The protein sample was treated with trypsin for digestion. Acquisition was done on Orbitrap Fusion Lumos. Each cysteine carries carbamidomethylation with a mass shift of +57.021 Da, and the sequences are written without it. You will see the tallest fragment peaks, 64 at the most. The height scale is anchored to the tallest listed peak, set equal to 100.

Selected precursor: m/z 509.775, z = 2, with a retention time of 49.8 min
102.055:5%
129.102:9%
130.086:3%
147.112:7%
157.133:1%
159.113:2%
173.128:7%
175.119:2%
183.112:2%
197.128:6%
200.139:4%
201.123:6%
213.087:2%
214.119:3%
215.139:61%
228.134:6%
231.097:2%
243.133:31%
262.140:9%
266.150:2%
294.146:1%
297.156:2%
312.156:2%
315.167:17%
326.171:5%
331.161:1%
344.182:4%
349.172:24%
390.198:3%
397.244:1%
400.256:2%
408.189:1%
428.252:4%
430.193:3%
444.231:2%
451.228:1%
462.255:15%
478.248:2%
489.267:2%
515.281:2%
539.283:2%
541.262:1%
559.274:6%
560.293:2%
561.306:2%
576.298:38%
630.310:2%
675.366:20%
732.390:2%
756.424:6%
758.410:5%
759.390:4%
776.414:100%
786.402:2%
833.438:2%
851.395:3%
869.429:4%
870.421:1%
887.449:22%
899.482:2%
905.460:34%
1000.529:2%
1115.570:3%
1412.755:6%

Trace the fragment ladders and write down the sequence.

For the precursor at m/z 509.775 in charge state 2+, the neutral mass is 1017.535 Da.

The y series goes from the C-terminus, and its starting value is water plus a proton (19.018):
y1 147.112: +128.094 = K
y2 262.140: +115.028 = D
y3 349.172: +87.032 = S
y4 462.255: +113.083 = L/I
y5 576.298: +114.043 = N
y6 675.366: +99.068 = V
y7 776.414: +101.048 = T
y8 905.460: +129.046 = E
Going from the last y ion to the whole peptide (MH+): 113.08 = L/I

b series, N-terminal residue first, counted from a proton (1.007):
b2 243.133: +242.126 = a gap consistent with E + L/I, or K + N
b3 344.182: +101.049 = T

Sequence matched: LETVNLSDK (theoretical mass 1017.534 Da). Note that the steps do not separate L from I.

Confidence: 0.99
Labelled peaks: 776.414 y7+, 215.139 a2+, 576.298 y5+, 905.460 y8+, 243.133 b2+, 349.172 y3+, 887.449 y8-H2O+, 675.366 y6+, 315.167 int(TVN), 462.255 y4+, 129.102 y1-H2O+, 262.140 y2+, 173.128 int(TV-CO), 147.112 y1+, 228.134 int(NL), 559.274 y5-NH3+, 201.123 int(TV), 102.055 immonium E, 758.410 y7-H2O+, 326.171 b3-H2O+, 428.252 int(TVNL), 759.390 y7-NH3+, 200.139 int(NL-CO), 344.182 b3+, 430.193 int(NLSD), 130.086 y1-NH3+, 214.119 int(VN), 539.283 b5-H2O+, 297.156 int(TVN-H2O), 213.087 int(ET-H2O), 231.097 int(ET), 183.112 int(TV-H2O), 444.231 y8-H2O++, 331.161 y3-H2O+